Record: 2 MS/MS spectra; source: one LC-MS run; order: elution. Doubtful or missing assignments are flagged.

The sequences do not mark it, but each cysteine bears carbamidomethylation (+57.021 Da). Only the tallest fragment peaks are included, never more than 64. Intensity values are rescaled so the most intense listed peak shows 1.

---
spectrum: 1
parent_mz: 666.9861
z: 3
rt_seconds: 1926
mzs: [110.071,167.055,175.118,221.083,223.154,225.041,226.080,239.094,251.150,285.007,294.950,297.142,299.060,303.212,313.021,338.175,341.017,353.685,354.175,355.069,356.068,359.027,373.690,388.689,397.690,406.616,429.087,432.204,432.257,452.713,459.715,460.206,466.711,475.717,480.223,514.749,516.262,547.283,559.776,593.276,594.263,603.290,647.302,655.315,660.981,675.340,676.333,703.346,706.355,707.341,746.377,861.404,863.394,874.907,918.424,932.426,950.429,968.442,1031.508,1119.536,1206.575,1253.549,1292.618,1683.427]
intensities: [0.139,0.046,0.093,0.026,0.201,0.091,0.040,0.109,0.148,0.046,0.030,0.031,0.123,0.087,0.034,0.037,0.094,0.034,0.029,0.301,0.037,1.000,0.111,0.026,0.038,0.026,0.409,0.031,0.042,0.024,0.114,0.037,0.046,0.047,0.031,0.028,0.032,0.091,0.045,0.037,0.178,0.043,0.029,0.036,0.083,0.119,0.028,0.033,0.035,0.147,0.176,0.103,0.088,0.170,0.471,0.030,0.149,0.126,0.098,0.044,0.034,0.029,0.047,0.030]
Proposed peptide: HINN(+0.98)NLSSSLGDAQDEKR 50% or HIN(+0.98)NNLSSSLGDAQDEKR 40% or HINNN(+0.98)LSSSLGDAQDEKR 10%
Annotated peaks (top candidate):
  175.118 y1
  303.212 y2
  432.257 y3
  547.283 y4
  675.340 y5
  338.175 y5(2+)
  746.377 y6
  373.690 y6(2+)
  861.404 y7
  918.424 y8
  459.715 y8(2+)
  1031.508 y9
  516.262 y9(2+)
  559.776 y10(2+)
  603.290 y11(2+)
  1292.618 y12
  703.346 y13(2+)
  874.907 y16(2+)
  251.150 b2
  480.223 b4
  594.263 b5
  707.341 b6
  354.175 b6(2+)
  397.690 b7(2+)
  968.442 b9
  388.689 b7-18(2+)
  863.394 b8-18
  432.204 b8-18(2+)
  950.429 b9-18
  475.717 b9-18(2+)
  223.154 a2
  660.981 precursor-18(3+)
  110.071 imm(H)

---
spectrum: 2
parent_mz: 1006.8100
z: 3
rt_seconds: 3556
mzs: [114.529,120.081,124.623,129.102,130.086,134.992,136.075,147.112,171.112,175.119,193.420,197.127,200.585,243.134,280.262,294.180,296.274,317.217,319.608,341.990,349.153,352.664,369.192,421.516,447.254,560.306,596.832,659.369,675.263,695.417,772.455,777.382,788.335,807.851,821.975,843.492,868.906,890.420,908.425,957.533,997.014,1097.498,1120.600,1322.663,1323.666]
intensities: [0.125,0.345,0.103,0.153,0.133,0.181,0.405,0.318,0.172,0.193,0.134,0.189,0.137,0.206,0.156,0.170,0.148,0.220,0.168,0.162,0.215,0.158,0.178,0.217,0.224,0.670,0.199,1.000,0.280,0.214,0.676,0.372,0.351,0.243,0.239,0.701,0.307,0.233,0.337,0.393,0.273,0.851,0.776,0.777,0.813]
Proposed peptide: ETSGFSWLGGSSEEQIAMYNALVQDGIK via the M+1 peak 90%
Modifications: none
Annotated peaks:
  147.112 y1
  317.217 y3
  560.306 y5
  659.369 y6
  772.455 y7
  843.492 y8
  957.533 y9
  1120.600 y10
  1322.663 y12
  129.102 y1-18
  130.086 y1-17
  171.112 int(LG)
  120.081 imm(F)
  136.075 imm(Y)
  1323.666 y12+i

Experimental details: This sample is of Homo sapiens origin. Protein digestion was performed with trypsin. MS/MS fragmentation: HCD.